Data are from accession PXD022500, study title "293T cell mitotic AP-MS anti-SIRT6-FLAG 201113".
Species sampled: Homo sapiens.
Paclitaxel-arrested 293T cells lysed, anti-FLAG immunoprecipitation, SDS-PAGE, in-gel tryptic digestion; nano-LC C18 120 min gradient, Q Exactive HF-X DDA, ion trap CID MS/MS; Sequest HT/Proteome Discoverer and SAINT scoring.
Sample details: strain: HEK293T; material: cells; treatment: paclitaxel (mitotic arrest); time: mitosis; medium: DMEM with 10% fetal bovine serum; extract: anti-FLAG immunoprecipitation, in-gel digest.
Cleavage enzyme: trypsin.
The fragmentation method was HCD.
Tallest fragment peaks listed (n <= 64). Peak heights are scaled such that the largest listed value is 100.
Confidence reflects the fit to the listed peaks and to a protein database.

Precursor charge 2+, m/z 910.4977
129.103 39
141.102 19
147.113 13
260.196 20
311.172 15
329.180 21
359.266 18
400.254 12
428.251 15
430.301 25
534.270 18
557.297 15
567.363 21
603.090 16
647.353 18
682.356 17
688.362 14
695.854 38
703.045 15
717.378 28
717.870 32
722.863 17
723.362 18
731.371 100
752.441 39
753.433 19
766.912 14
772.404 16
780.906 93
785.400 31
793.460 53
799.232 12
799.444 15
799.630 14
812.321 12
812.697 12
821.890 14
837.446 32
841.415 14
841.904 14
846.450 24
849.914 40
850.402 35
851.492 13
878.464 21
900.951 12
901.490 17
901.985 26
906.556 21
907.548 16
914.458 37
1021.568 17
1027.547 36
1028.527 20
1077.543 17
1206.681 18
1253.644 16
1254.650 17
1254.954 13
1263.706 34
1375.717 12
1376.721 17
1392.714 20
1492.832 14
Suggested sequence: KAEVEGK(+57.02)DLPEHAVLK - highly likely, 90%
Mods: carbamidomethylation on K7 | Chemical formula: C80H134N22O26 | Calculated mass: 1818.9840 Da | Error: -1.7 ppm | Share of listed intensity explained: 63% | Cleavages seen: 13 of 15 | Protein match: Heterogeneous nuclear ribonucleoprotein U (HNRNPU, Q00839)
Fragment ions: [(129.103, "y(1)-18"), (147.113, "y(1)"), (260.196, "y(2)"), (311.172, "b(3)-18"), (329.180, "b(3)"), (359.266, "y(3)"), (400.254, "a(4)"), (428.251, "b(4)"), (430.301, "y(4)"), (534.270, "int PEHAV"), (557.297, "b(5)"), (567.363, "y(5)"), (647.353, "int PEHAVL"), (688.362, "y(12)-17^2"), (695.854, "b(12)^2"), (722.863, "b(13)-17^2"), (723.362, "b(13)-17^2 13C"), (731.371, "b(13)^2"), (772.404, "b(14)-17^2"), (780.906, "b(14)^2"), (793.460, "y(7)"), (799.444, "b(7)"), (837.446, "b(15)^2"), (846.450, "y(15)^2"), (901.490, "prec-18^2"), (901.985, "prec-17^2"), (906.556, "y(8)"), (914.458, "b(8)"), (1021.568, "y(9)"), (1027.547, "b(9)"), (1206.681, "y(10)"), (1253.644, "b(11)"), (1254.650, "b(11) 13C"), (1263.706, "y(11)"), (1375.717, "y(12)-17"), (1376.721, "y(12)-17 13C")]